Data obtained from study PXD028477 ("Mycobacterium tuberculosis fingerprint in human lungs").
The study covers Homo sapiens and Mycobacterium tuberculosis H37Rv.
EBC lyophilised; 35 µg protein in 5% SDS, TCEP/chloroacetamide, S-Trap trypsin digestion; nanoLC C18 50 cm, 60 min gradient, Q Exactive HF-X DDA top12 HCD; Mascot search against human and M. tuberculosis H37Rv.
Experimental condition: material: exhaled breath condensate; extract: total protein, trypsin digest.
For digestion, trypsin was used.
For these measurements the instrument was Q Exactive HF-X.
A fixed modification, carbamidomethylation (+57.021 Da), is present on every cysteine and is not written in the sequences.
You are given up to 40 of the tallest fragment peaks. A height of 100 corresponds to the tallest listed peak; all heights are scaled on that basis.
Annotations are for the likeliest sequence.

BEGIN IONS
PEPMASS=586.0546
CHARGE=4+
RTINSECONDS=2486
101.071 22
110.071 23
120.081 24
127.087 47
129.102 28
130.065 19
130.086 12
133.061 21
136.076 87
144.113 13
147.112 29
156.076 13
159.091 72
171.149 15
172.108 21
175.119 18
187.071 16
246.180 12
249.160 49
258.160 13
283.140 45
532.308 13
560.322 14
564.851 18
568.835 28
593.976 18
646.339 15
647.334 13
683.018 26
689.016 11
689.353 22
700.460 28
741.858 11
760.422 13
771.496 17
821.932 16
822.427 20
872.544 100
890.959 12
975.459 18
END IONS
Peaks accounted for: y1 +K = 147.11 | y2 +V = 246.18 | y6 = 532.31 | y7 +D = 647.33 | y8 +L = 760.42 | y16++ = 821.93 | y17+++ +H = 593.98 | y20+++ +EGV = 689.02 | b13++ = 741.86 | y1-H2O = 129.10 | y1-NH3 = 130.09 | a2 = 249.16 | immonium H = 110.07 | immonium Y = 136.08 | immonium W = 159.09 | y20+++ 13C = 689.35 | y16++ 13C = 822.43
Peptide: YIEGVHGERPWGTVLDAGTGVK, 90%
PTMs: none
Chemical formula: C105H161N29O32
Calculated monoisotopic mass: 2340.1862 Da
Precursor mass error: +1.3 ppm
Cleavages seen: 9 of 21
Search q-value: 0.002
From protein: Class I SAM-dependent methyltransferase (Rv2990c, I6YEW1)
Position in protein: 41-62
Taxon: Mycobacterium tuberculosis
Measured neutral mass: 2340.189 Da
Residues the ladder does not order: Y1-I2, E3-V5, G7-T13, A17-G20